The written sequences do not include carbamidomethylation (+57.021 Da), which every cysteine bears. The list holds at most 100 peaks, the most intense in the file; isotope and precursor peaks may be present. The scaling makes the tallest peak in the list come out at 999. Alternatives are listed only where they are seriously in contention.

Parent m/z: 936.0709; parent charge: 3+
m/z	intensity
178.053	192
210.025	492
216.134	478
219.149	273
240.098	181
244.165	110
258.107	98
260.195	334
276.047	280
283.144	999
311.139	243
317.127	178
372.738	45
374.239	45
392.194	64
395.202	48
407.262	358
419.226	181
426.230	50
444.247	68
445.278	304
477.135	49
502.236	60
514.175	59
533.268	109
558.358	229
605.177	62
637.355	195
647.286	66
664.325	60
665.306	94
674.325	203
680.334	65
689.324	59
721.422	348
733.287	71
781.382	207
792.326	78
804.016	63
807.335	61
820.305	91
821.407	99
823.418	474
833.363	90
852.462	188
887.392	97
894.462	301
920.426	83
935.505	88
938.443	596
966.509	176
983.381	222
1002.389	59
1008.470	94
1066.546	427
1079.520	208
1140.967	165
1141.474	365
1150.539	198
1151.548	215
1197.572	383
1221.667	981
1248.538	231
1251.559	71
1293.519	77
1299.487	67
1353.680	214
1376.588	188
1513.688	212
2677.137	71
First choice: FYSKGECEEYCGVMKDGETEFLK (firm)
Modified residues: only the fixed ones
Chemical formula: C122H180N28O42S3
Precursor mass error: -2.3 ppm
Intensity explained: 41%
Bonds covered: 11 of 22
Ions assigned: 283.144 a2, 938.443 y8, 823.418 y7, 1066.546 y9, 1197.572 y10, 1141.474 y19²⁺ M+1, 407.262 y3, 260.195 y2, 311.139 b2, 1248.538 y21²⁺, 983.381 b8-H2O, 1353.680 y12, 1513.688 y13, 637.355 y5, 317.127 int. CGV, 1140.967 y19²⁺, 920.426 y8-H2O, 1293.519 b10
Likely co-fragmented peptide: FVSNNEANVLTFNTNGK [z=2] - 419.226 y4, 533.268 y5, 680.334 y6, 781.382 y7, 894.462 y8

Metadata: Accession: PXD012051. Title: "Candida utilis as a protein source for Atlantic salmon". The analysed material came from Salmo salar. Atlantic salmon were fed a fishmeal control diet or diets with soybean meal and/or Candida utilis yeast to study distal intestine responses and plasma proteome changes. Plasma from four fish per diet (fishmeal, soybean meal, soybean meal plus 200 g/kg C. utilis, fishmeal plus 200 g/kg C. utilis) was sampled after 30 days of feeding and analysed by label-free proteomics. The proteins were cleaved with trypsin. Measurements were performed with Q Exactive as the instrument.